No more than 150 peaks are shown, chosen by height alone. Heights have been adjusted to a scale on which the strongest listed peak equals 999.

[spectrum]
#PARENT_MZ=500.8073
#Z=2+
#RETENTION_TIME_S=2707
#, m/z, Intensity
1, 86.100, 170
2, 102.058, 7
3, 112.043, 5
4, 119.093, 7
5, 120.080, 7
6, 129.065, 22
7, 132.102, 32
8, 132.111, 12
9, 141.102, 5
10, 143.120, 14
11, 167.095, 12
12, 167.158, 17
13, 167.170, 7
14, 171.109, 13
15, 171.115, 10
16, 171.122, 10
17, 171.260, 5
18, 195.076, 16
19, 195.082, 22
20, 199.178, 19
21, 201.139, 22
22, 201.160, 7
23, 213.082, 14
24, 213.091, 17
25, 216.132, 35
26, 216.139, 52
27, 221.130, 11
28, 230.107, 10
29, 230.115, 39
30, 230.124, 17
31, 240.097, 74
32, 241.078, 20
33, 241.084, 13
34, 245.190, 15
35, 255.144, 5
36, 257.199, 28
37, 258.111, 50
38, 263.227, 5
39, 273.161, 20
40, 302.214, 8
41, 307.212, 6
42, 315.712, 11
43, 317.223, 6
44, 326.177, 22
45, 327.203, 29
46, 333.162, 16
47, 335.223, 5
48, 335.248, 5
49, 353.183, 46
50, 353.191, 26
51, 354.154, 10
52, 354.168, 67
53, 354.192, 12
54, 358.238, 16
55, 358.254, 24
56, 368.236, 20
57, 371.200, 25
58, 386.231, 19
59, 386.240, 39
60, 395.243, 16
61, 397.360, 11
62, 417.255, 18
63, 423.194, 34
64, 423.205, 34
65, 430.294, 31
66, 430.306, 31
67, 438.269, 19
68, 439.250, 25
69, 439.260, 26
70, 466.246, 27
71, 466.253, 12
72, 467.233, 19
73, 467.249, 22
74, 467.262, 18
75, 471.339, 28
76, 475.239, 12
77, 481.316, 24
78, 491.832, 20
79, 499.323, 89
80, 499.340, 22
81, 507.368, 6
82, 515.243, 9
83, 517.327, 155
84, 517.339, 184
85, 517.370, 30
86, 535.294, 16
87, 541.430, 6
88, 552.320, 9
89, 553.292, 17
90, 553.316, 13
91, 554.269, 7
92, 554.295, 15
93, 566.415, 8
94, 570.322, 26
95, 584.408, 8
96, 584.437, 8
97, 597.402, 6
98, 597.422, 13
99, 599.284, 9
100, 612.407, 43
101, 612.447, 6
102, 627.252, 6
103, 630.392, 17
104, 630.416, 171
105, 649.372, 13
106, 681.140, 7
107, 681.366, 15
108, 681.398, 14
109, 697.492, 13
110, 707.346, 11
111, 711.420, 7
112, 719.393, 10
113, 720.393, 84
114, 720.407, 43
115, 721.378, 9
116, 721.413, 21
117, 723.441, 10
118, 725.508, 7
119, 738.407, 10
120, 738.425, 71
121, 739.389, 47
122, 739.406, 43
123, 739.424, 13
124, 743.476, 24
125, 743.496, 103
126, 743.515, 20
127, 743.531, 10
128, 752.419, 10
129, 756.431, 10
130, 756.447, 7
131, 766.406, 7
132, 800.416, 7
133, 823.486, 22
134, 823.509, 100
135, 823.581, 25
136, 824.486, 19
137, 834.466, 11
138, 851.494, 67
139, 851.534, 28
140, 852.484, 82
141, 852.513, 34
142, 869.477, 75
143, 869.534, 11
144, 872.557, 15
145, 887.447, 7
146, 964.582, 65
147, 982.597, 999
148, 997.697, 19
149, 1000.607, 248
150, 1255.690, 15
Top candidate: QELLSKGLI (confidence 50%); QEIISKGLI (confidence 50%)
What each peak is (top candidate):
86.100: immonium L/I
132.102: y1
230.115: a2
240.097: b2-18
241.084: b2-17
245.190: y2
258.111: b2
302.214: y3
315.712: y6^2+
353.183: b3-18
354.168: b3-17
371.200: b3
386.240: int. LSKG
430.306: y4
467.262: b4-17
517.339: y5
553.292: b5-18
612.407: y6-18
630.416: y6
681.398: b6-18
725.508: y7-18
738.425: b7-18
739.406: b7-17
739.424: b7-18 iso1
743.496: y7
756.431: b7
851.494: b8-18
852.484: b8-17
872.557: y8
1000.607: parent

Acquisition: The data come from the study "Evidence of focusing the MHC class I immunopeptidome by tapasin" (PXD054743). The material is from Homo sapiens. Sample details: strain: LCL 721.220; material: B-lymphoblast cell line; genotype: HLA-B*44:05 with tapasin; extract: MHC class I immunoaffinity purified peptides, acid eluted; fraction: 1. The experiment did not involve protease digestion of the sample. MS instrument: TripleTOF 5600.